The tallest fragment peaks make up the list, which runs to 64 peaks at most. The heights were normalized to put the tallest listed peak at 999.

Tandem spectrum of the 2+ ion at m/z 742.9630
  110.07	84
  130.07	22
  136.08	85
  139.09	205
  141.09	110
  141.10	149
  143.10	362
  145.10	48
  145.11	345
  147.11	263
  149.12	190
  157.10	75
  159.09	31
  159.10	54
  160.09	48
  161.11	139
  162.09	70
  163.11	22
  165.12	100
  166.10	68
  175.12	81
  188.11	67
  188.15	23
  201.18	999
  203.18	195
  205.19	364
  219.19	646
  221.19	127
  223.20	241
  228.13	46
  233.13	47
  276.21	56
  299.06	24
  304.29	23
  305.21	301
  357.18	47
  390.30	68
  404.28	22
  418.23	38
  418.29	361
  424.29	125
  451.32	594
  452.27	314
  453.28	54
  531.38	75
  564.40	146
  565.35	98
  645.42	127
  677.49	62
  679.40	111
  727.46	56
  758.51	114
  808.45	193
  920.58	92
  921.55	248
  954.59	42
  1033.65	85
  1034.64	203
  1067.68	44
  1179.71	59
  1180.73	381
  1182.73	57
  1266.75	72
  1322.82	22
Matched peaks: 451.32 y1 +K(itraq8); 564.40 y2 +I; 677.49 y3 +L; 920.58 y5 +NE; 1033.65 y6 +L; 452.27 b1 +(itraq8)-F; 565.35 b2 +L; 679.40 b3 +N; 808.45 b4 +E; 921.55 b5 +L; 1034.64 b6 +I; 424.29 a1; 357.18 LNE internal; 305.21 tag ion
ID: (itraq8)-FLNELIK(itraq8) [weak] or (itraq8)-FLNELLK(itraq8) [weak]
These differ only by I and L, which have the same mass.
Observed mass: 1483.911 Da
Probably mixed in: (itraq8)-LLNLYIK(itraq8) (2+), giving 531.38 b2; 645.42 b3; 758.51 b4; 954.59 y5; 1067.68 y6

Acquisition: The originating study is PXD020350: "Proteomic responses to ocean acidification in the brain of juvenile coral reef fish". Sampled organism(s): Acanthochromis polyacanthus. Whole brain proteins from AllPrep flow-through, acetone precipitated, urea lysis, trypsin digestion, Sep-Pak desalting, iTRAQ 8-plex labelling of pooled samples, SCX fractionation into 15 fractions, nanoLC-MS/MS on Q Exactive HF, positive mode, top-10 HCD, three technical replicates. Sample details: material: whole brain; time: juvenile, 5 weeks old; extract: protein, tryptic peptides, SCX fractionated; mixed channels: control and elevated CO2 (short-term, long-term, inter-generational) for sensitive and tolerant parental phenotypes. Cleavage enzyme: trypsin. Acquisition was done on Q Exactive HF.